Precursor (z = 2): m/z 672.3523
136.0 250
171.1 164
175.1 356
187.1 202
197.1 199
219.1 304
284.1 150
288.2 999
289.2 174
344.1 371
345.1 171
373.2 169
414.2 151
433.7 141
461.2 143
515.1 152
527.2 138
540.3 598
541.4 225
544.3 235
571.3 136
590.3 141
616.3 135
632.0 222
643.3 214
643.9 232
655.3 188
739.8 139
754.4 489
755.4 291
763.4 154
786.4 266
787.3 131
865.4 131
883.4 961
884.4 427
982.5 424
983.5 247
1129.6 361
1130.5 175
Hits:
#1 LTFVEVDHDLR: firm
Error: +1.4 ppm
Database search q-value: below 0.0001
Species: Trichodesmium erythraeum
Precursor neutral mass: 1342.690 Da
Order not fixed by the main ion series: H8-D9
Peak assignments: 175.1 -> y1+, 288.2 -> y2+, 540.3 -> y4+, 655.3 -> y5+, 754.4 -> y6+, 883.4 -> y7+, 982.5 -> y8+, 1129.6 -> y9+, 616.3 -> y10++, 461.2 -> b4+, 590.3 -> b5+, 865.4 -> y7-H2O+, 197.1 -> b2-H2O+, 344.1 -> b3-H2O+, 786.4 -> b7-H2O+, 187.1 -> a2+, 541.4 -> y4+ 13C, 755.4 -> y6+ 13C, 787.3 -> b7-H2O+ 13C, 884.4 -> y7+ 13C, 983.5 -> y8+ 13C, 1130.5 -> y9+ 13C

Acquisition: The material is from Trichodesmium erythraeum IMS101. Sample details: strain: IMS101. Digested with trypsin. The measurements were made on Orbitrap Fusion. Low-resolution MS/MS; allow 0.5 m/z on fragment masses.